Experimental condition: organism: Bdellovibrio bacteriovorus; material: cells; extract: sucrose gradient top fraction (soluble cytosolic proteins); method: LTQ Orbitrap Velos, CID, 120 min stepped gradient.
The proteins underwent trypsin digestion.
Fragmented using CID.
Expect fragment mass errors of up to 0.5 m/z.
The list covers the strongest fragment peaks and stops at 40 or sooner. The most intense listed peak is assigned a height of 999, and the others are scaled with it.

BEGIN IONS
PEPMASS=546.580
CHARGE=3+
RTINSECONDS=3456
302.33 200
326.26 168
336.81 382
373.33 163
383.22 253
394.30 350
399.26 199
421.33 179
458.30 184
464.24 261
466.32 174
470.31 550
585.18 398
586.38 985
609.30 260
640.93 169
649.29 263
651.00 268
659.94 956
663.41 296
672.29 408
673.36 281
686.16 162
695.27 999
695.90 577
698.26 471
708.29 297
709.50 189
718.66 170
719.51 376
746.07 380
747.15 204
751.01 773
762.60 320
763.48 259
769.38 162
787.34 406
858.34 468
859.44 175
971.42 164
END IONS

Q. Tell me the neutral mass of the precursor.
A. 1636.718 Da = 3 × (m/z − 1.00728).

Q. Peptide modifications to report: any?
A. Yes, oxidation on M1 and oxidation on M4.

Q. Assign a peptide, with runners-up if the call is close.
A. M(+15.99)TAM(+15.99)SILADSDSAHR (secure, 99%)

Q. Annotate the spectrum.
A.
| m/z | ion |
|---|---|
| 383.22 | y(3) |
| 470.31 | y(4) |
| 585.18 | y(5) |
| 672.29 | y(6) |
| 336.81 | y(6)^2 |
| 787.34 | y(7) |
| 394.30 | y(7)^2 |
| 858.34 | y(8) |
| 971.42 | y(9) |
| 586.38 | y(11)^2 |
| 659.94 | y(12)^2 |
| 695.27 | y(13)^2 |
| 464.24 | y(13)^3 |
| 746.07 | y(14)^2 |
| 651.00 | y(12)-H2O^2 |
| 649.29 | b(6)-H2O |
| 859.44 | y(8)+i |

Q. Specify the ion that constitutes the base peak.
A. m/z 695.27 is identified as y(13)^2, representing the last 13 residues (AMSILADSDSAHR), charge 2+.

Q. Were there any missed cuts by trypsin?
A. No missed sites.